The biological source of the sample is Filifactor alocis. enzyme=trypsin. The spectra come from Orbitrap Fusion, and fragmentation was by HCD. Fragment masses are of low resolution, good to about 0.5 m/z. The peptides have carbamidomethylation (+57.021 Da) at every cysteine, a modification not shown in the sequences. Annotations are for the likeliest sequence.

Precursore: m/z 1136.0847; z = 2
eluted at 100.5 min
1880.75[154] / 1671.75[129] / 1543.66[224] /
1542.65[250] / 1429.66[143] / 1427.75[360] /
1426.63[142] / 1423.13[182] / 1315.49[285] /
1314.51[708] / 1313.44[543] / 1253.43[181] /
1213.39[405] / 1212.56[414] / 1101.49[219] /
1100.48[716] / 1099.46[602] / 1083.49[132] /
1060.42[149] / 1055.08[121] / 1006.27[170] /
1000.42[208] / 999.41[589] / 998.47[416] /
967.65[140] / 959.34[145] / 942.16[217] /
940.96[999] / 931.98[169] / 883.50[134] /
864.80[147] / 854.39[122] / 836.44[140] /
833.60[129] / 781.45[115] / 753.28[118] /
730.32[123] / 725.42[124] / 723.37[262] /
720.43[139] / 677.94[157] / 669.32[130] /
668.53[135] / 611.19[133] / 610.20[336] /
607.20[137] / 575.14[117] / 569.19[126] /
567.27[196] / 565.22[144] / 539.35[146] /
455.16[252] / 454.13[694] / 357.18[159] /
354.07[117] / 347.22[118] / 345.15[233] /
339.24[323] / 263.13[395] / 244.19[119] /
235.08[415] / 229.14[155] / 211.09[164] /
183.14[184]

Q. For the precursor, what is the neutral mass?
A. 2270.155 Da, where the mass equals 2 times (m/z − 1.00728).

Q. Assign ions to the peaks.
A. y5 (610.20) | y6 +I (723.37) | y7 +M (854.39) | y9 +GS (998.47) | y10 +T (1099.46) | y11 +L (1212.56) | y12 +T (1313.44) | y13 +I (1426.63) | y17^2+ (940.96) | b2 +YV (263.13) | b6 (730.32) | y2-17 (229.14) | y7-18 (836.44) | a2 (235.08) | y5 isotope (611.19)

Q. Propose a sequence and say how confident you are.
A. YVEPLQDITLTGSMISNYVK
Probability correct: 0.99

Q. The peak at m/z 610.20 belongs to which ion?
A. m/z 610.20: y5, the last 5 residues (SNYVK), charge 1+.

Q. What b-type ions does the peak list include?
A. b2 and b6.

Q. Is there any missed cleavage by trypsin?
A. Zero.

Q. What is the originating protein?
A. DUF1836 domain-containing protein (HMPREF0389_01476, D6GTN8), residues 41 to 60.